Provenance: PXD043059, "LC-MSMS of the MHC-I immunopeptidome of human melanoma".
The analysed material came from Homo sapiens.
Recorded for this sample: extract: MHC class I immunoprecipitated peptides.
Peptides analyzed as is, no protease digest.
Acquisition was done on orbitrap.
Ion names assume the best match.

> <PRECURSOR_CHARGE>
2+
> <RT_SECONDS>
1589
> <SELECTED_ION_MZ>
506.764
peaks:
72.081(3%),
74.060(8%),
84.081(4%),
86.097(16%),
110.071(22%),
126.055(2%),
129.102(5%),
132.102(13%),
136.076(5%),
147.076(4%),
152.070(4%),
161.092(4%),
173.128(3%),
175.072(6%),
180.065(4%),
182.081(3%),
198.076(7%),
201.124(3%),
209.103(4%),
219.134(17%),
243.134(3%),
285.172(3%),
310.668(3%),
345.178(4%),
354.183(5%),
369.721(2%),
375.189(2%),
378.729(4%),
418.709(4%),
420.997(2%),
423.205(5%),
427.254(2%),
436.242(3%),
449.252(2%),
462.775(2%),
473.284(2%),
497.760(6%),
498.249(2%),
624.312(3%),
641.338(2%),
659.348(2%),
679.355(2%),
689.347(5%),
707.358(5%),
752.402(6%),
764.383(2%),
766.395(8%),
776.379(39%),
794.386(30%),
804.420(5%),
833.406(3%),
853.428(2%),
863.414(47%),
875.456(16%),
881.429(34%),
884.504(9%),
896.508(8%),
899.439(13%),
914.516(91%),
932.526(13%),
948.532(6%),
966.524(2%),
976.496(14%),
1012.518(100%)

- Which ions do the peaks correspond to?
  {"prec+": 1012.518, "b9-H2O+": 863.414, "b8-H2O+": 776.379, "b9+": 881.429, "b8+": 794.386, "Imm-H": 110.071, "y2+": 219.134, "y9+": 875.456, "Imm-L/I": 86.097, "y1+": 132.102, "a8+": 766.395, "int(SS)": 175.072, "prec-H2O++": 497.760, "b7-H2O+": 689.347, "b7++": 354.183, "b7+": 707.358, "y8+": 804.420, "b7-H2O++": 345.178, "b2+": 209.103, "int(SS-CO)": 147.076, "b4+": 436.242, "y2-H2O+": 201.124, "b6++": 310.668, "prec-NH3++": 498.249, "a9+": 853.428, "y4-H2O+": 375.189}

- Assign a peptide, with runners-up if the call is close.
  HARAPSSSSL - confident, 99%

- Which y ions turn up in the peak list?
  y1, y2, y8 and y9.

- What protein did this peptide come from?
  DnaJ homolog subfamily C member 21 (DNAJC21, Q5F1R6), residues 506 to 515.